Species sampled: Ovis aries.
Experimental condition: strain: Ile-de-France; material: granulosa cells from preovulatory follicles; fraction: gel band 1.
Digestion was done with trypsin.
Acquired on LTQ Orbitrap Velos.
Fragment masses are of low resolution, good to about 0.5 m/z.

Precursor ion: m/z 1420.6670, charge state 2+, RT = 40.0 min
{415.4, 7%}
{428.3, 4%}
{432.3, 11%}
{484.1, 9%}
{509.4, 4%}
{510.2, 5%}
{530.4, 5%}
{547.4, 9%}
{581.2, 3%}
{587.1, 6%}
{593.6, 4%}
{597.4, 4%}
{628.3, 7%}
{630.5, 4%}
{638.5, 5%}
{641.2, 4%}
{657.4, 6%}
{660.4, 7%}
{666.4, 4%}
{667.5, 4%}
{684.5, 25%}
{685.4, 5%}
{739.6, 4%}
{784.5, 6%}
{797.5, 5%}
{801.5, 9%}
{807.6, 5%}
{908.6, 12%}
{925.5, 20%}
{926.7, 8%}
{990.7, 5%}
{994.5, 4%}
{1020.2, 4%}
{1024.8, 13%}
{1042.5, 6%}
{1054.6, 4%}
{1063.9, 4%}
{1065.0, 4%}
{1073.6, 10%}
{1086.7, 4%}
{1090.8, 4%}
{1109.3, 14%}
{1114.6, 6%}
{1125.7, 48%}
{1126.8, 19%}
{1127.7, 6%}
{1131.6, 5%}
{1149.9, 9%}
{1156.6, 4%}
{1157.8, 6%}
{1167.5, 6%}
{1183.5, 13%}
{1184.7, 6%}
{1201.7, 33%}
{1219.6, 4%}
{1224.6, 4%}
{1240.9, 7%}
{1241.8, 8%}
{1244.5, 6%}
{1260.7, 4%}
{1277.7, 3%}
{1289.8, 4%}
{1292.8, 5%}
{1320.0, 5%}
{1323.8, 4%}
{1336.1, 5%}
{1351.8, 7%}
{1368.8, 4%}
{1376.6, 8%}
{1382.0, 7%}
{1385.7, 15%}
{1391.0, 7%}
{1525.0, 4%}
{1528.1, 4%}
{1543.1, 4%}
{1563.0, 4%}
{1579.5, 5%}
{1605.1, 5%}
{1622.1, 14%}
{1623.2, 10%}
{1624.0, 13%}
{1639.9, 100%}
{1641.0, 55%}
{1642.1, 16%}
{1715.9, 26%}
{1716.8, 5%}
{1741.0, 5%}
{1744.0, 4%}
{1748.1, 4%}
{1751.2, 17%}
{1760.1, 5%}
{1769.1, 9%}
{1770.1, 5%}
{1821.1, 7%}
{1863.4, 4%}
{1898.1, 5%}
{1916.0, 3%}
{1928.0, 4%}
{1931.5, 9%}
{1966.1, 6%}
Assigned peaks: 432.3 y_4, 547.4 y_5, 684.5 y_6, 797.5 y_7, 925.5 y_8, 1024.8 y_9, 1125.7 y_10, 1240.9 y_11, 1368.8 y_12, 1639.9 y_14, 1769.1 y_15, 1157.8 y_19²⁺, 784.5 b_7, 1201.7 b_10, 1715.9 b_14, 1916.0 b_16, 415.4 y_4-NH3, 530.4 y_5-NH3, 666.4 y_6-H2O, 908.6 y_8-NH3, 1351.8 y_12-NH3, 1525.0 y_13-H2O, 509.4 b_5-H2O, 638.5 b_6-H2O, 1054.6 b_9-H2O, 1183.5 b_10-H2O, 685.4 y_6 13C, 926.7 y_8 13C, 1126.8 y_10 13C, 1641.0 y_14 13C, 1716.8 b_14 13C, 1770.1 y_15 13C
Sequences that fit:
1. VGQLEEQC(+57.02)QEPC(+71.04)QDTVKIHDVTGR	probable
Theoretical neutral mass: 2839.3229 Da; Explained intensity: 54%; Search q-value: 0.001; Precursor neutral mass: 2839.319 Da; Stretches of unproven order: V1-E5, E6-Q7, C8-Q9, P11-C12, V21-R24